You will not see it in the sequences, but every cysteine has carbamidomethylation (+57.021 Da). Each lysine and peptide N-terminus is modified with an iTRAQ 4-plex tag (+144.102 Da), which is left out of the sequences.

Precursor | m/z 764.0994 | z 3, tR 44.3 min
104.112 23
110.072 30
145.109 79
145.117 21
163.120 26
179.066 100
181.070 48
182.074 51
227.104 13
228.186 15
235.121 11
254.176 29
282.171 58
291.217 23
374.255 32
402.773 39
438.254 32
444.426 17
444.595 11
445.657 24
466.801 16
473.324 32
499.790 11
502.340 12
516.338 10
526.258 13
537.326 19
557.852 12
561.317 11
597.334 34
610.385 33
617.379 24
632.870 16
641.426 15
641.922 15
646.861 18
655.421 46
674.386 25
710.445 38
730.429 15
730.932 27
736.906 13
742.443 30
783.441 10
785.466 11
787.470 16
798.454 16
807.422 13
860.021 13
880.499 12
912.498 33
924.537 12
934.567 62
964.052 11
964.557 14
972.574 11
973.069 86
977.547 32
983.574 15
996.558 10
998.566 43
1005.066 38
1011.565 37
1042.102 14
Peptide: HPELADKNVPNLHVM(ox)K
Est. probability: 90%
Alternative assignments: none
Mods: oxidation on M15
Precursor mass error: +5.9 ppm
Explained intensity: 49%
Measured neutral mass: 2289.276 Da
Peak labels: 291.217 is y(1) | 438.254 is y(2) | 537.326 is y(3) | 674.386 is y(4) | 787.470 is y(5) | 998.566 is y(7) | 499.790 is y(7)(2+) | 742.443 is y(10)(2+) | 1005.066 is y(15)(2+) | 282.171 is b(1) | 807.422 is b(6) | 597.334 is b(8)(2+) | 374.255 is y(2)-CH4SO | 473.324 is y(3)-CH4SO | 610.385 is y(4)-CH4SO | 934.567 is y(7)-CH4SO | 710.445 is y(10)-CH4SO(2+) | 973.069 is y(15)-CH4SO(2+) | 996.558 is y(15)-NH3(2+) | 254.176 is a(1) | 526.258 is internal-PELAD | 561.317 is internal-PNLHV | 798.454 is internal-PELADK | 110.072 is immonium H | 145.109 is whole tag

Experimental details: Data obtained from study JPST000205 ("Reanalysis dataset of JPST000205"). Sample species: Homo sapiens. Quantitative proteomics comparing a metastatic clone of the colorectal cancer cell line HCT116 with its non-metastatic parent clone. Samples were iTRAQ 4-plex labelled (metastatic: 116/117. The sample: strain: HCT116; material: cells; health: colorectal cancer; itraq mix: metastatic clone (116, 117) vs non-metastatic parent clone (114, 115). Enzyme: trypsin. Spectrometer: LTQ Orbitrap Velos.